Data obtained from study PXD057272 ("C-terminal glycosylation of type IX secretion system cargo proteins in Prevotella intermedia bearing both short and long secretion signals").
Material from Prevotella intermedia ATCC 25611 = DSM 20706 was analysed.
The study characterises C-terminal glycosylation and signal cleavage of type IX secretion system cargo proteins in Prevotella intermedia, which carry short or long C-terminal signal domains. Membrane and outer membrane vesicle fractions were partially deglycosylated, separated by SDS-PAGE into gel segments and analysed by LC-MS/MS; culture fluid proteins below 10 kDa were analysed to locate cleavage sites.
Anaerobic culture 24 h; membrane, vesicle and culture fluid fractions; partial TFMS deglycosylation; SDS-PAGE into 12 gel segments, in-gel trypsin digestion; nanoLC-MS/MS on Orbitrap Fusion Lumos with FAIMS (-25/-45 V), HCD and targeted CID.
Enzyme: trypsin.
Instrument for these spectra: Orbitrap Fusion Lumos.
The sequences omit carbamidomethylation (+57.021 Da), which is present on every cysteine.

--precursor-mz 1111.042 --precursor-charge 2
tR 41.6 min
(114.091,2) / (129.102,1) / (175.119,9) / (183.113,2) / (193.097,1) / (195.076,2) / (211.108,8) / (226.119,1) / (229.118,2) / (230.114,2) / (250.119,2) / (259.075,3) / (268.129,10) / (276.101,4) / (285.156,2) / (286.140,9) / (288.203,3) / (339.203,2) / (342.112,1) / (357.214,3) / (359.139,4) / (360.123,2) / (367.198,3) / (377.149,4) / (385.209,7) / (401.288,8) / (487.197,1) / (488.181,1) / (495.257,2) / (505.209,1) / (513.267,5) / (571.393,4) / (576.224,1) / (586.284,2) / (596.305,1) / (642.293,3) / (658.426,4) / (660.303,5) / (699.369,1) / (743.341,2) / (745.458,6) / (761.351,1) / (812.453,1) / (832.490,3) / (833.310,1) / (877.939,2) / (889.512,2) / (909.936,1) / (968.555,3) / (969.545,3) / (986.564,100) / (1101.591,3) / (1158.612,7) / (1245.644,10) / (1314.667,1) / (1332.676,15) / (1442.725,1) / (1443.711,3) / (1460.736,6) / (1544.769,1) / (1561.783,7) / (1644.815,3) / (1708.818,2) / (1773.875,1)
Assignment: [+42.0106]-VSGVQM[+15.9949]TQSSGDPGSSSGILIR
Conf.: 80%
Precursor neutral mass: 2220.069 Da
Marked peaks: 114.091 -> a1+, 175.119 -> y1+, 211.108 -> b2-H2O+, 229.118 -> b2+, 230.114 -> internal TQ, 268.129 -> b3-H2O+, 276.101 -> internal QM[+15.9949], 285.156 -> internal GVQ, 286.140 -> b3+, 288.203 -> y2+, 357.214 -> a4+, 359.139 -> internal QM[+15.9949]T-H2O, 367.198 -> b4-H2O+, 377.149 -> internal QM[+15.9949]T, 385.209 -> b4+, 401.288 -> y3+, 495.257 -> b5-H2O+, 505.209 -> internal QM[+15.9949]TQ, 513.267 -> b5+, 571.393 -> y5+, 596.305 -> b6-CH4SO+, 642.293 -> b6-H2O+, 658.426 -> y6+, 660.303 -> b6+, 743.341 -> b7-H2O+, 745.458 -> y7+, 761.351 -> b7+, 832.490 -> y8+, 889.512 -> y9+, 909.936 -> y18-H2O++, 968.555 -> y10-H2O+, 969.545 -> y10-NH3+, 986.564 -> y10+, 1101.591 -> y11+, 1158.612 -> y12+, 1245.644 -> y13+, 1314.667 -> y14-H2O+, 1332.676 -> y14+, 1442.725 -> y15-H2O+, 1443.711 -> y15-NH3+, 1460.736 -> y15+, 1544.769 -> y16-NH3+, 1561.783 -> y16+, 1644.815 -> y17-CH4SO+, 1708.818 -> y17+